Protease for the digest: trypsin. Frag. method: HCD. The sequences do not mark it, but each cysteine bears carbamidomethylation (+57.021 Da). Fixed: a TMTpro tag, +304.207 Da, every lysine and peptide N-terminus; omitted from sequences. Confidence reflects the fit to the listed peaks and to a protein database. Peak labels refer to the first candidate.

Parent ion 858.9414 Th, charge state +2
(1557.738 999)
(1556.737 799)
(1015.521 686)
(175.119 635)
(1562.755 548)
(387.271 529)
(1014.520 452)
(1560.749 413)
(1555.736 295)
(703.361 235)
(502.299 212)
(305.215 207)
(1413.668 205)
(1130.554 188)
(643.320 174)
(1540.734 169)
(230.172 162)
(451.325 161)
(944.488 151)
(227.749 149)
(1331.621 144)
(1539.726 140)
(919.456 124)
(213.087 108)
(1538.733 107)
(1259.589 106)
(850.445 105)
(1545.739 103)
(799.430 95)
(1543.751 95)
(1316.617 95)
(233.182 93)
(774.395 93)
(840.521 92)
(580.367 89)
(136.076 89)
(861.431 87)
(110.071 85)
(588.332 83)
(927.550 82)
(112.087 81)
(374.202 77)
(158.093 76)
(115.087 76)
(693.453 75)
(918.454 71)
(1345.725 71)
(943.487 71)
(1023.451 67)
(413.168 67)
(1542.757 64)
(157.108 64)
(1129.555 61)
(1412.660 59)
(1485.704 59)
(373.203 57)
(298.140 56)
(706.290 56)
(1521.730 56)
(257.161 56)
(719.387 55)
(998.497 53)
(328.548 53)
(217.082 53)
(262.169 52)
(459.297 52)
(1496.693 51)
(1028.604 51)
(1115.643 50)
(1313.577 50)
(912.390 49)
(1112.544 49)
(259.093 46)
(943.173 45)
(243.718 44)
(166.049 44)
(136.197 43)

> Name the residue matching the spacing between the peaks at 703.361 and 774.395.
Peak-to-peak difference 71.034; matches alanine (A), residue mass 71.037.

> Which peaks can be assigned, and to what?
y1 +R 175.12
y3 +LV 387.27
y4 +D 502.30
y7 +PAE 799.43
y9 +SG 943.49
y10 +A 1014.52
y11 +D 1129.56
b2 +PG 459.30
b3 +E 588.33
b4 +D 703.36
b5 +A 774.40
b6 +S 861.43
b7 +G 918.45
b13 1542.76
y1-H2O 157.11
y1-NH3 158.09
y2-NH3 257.16
int. PAE 298.14
int. PAED 413.17
imm. R-NH3 112.09
intact tag 305.22
b13 isotope 1543.75

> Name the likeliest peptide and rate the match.
1. PGEDASGPAEDLVR | secure

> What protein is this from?
Rab11 family-interacting protein 1 (RAB11FIP1, Q6WKZ4), residues 472 to 485.